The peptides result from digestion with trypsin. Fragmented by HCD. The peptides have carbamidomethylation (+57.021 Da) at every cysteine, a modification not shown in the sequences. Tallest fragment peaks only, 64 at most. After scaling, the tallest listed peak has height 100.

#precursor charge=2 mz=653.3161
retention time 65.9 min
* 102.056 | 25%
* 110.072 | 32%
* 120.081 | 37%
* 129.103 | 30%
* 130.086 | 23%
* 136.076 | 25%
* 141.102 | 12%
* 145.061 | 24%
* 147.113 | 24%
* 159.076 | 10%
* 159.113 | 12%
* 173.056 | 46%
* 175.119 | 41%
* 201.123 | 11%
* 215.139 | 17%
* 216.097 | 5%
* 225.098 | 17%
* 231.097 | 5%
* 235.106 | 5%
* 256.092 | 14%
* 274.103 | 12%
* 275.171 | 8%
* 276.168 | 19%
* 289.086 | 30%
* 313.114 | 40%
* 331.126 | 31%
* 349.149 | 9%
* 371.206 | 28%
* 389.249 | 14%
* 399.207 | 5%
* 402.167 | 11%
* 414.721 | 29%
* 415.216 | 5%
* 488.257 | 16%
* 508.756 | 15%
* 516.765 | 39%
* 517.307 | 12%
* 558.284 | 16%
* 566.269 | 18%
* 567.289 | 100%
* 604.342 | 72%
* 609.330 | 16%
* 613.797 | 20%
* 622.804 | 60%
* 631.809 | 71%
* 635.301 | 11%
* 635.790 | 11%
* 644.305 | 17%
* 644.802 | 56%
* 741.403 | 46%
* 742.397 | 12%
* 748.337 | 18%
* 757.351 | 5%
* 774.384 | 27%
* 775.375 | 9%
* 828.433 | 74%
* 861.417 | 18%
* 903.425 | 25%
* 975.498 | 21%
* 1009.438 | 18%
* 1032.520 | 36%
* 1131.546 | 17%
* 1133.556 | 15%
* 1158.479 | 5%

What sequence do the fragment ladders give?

Precursor: m/z 653.3161; charge: 2+; neutral mass: 1304.618 Da.

For the y series, read from the C-terminus and start from water plus a proton (19.018):
y1 175.119: +156.101 = R
y2 276.168: +101.049 = T
y3 389.249: +113.081 = L/I
y4 517.307: +128.058 = Q
y5 604.342: +87.035 = S
y6 741.403: +137.061 = H
y7 828.433: +87.030 = S
y8 975.498: +147.065 = F
y9 1032.520: +57.022 = G
y10 1133.556: +101.036 = T
Step from the last y ion to MH+: 172.07 = tentatively A + T, order unknown

b series | from N-terminus | start H+ (1.007):
b? 173.056: +172.049 = tentatively D + G, order unknown
b? 274.103: +101.047 = T
b? 331.126: +57.023 = G

The steps fix <172.049>TGFSHSQLTR, where a mass stands for residues that they leave open. L is written for L/I.

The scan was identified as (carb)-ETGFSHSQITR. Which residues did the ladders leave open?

172.049 Da is (carb)-E, whose residues add up to 172.048.
Peptide mass: 1304.611 Da (calculated).

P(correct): 0.99
Peak identities:
| m/z | ion |
|---|---|
| 567.29 | y10²⁺ |
| 828.43 | y7 |
| 604.34 | y5 |
| 644.80 | precursor-NH3²⁺ |
| 741.40 | y6 |
| 173.06 | b1 |
| 175.12 | y1 |
| 313.11 | b3-H2O |
| 516.77 | y9²⁺ |
| 120.08 | imm F |
| 1032.52 | y9 |
| 110.07 | imm H |
| 331.13 | b3 |
| 414.72 | y7²⁺ |
| 371.21 | y6²⁺ |
| 102.06 | imm E |
| 145.06 | a1 |
| 975.50 | y8 |
| 276.17 | y2 |
| 225.10 | internal-SH |
| 215.14 | internal-IT |
| 644.31 | precursor-H2O²⁺ |
| 488.26 | y8²⁺ |
| 558.28 | y10-H2O²⁺ |
| 1133.56 | y10 |
| 256.09 | b2-H2O |
| 389.25 | y3 |
| 517.31 | y4 |
| 274.10 | b2 |
| 159.08 | internal-TG |
| 235.11 | internal-FS |
| 216.10 | internal-SQ |